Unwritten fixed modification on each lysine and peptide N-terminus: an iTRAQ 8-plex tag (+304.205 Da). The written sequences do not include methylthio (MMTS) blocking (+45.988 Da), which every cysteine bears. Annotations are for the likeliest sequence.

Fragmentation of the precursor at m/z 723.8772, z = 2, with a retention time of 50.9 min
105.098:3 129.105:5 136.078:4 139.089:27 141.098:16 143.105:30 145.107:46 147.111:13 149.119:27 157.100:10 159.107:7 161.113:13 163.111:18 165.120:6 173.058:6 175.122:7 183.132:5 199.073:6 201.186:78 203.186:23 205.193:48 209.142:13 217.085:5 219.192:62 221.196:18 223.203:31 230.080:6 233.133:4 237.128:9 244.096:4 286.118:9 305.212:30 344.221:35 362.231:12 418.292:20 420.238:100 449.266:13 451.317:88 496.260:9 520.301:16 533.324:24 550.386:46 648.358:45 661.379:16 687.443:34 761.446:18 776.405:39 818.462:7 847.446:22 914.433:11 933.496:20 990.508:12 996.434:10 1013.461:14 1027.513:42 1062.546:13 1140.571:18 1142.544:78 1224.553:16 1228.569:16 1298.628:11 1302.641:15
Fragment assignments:
* 305.212 = tag ion
* 420.238 = b1
* 451.317 = y1
* 533.324 = b2
* 661.379 = b3
* 776.405 = b4
* 847.446 = b5
* 914.433 = y5
* 996.434 = b6
* 1027.513 = y6
Suggested sequence: DIQDACK
Estimated probability: 99%
Mods: only the fixed ones | Elemental formula: C46[13C]14H103N15[15N]2O19S2 | Calculated monoisotopic mass: 1445.7468 Da | Precursor mass error: -4.8 ppm | Protein: Transaldolase (LLUT_LOCUS31123, A0AAV1Y8K8) | Measured neutral mass: 1445.740 Da | Residues whose order the peaks leave open: none

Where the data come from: Organisms in this study: Lupinus albus and Lupinus mutabilis. Enzymatic digestion was performed using trypsin. Instrument of acquisition: Q Exactive.